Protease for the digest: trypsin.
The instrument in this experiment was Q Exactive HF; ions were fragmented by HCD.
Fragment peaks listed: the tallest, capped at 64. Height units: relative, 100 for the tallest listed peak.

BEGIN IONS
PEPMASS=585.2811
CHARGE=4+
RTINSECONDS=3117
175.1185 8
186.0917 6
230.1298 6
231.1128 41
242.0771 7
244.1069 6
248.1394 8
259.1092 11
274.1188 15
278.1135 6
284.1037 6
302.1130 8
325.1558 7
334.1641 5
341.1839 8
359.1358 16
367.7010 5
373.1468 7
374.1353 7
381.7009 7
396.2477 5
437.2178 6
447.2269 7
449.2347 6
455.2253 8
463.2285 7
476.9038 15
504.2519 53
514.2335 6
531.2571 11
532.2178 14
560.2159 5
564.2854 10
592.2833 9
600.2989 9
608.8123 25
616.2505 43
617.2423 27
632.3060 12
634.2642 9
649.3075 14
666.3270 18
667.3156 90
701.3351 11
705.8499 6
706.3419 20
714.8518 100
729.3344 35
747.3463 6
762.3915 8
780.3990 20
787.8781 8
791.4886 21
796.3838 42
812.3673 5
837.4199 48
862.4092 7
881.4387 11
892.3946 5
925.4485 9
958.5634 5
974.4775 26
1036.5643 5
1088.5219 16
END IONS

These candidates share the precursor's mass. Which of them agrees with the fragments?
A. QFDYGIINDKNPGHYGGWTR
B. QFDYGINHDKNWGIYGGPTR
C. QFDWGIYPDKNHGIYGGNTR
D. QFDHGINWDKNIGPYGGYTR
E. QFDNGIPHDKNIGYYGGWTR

C, which is QFDWGIYPDKNHGIYGGNTR.

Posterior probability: 0.99
What each peak is: y1 = 175.1185, y4 = 447.2269, y5 = 504.2519, y6 = 667.3156, y6++ = 334.1641, y7 = 780.3990, y8 = 837.4199, y9 = 974.4775, y10 = 1088.5219, y11++ = 608.8123, y12++ = 666.3270, y13++ = 714.8518, y13+++ = 476.9038, y14++ = 796.3838, y14+++ = 531.2571, y16++ = 881.4387, b5 = 634.2642, b6 = 747.3463, y6-H2O = 649.3075, y6-H2O++ = 325.1558, y7-H2O = 762.3915, y7-H2O++ = 381.7009, y11-NH3++ = 600.2989, y13-H2O++ = 705.8499, y13-NH3++ = 706.3419, y14-NH3++ = 787.8781, b2-NH3 = 259.1092, b3-H2O = 373.1468, b3-NH3 = 374.1353, b4-NH3 = 560.2159, b5-H2O = 616.2505, b6-H2O = 729.3344, b7-H2O = 892.3946, a2 = 248.1394, int WG = 244.1069, int DW-CO = 274.1188, int YGG = 278.1135, int DW = 302.1130, int PDK = 341.1839, int DWG = 359.1358, int PDKN = 455.2253, int PDKNH = 592.2833